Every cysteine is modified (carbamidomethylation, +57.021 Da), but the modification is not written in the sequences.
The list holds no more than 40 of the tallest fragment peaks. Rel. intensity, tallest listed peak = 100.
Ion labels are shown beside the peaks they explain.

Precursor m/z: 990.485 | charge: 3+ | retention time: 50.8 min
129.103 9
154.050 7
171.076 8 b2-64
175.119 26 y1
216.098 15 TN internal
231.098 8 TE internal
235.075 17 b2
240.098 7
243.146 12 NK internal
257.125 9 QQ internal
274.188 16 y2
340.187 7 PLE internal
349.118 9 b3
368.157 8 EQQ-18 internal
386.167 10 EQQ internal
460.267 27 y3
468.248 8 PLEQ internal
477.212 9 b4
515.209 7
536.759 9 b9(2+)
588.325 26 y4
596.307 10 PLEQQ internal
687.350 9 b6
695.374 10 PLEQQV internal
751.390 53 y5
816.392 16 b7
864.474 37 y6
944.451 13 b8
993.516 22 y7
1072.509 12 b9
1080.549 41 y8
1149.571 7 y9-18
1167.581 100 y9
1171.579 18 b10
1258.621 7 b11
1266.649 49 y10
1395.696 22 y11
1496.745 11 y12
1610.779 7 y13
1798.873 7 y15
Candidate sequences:
#1 SM[Oxidation]NKPLEQQVSTNTEVSSEIYQWVR (confidence 99%)
Modifications: oxidation on M2
Formula: C127H201N35O45S
Share of listed intensity explained: 96%
Backbone bonds with an ion: 22 of 24
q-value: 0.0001

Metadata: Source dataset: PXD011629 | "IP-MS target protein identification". Proteolysis was carried out with trypsin. Ions fragmented via HCD.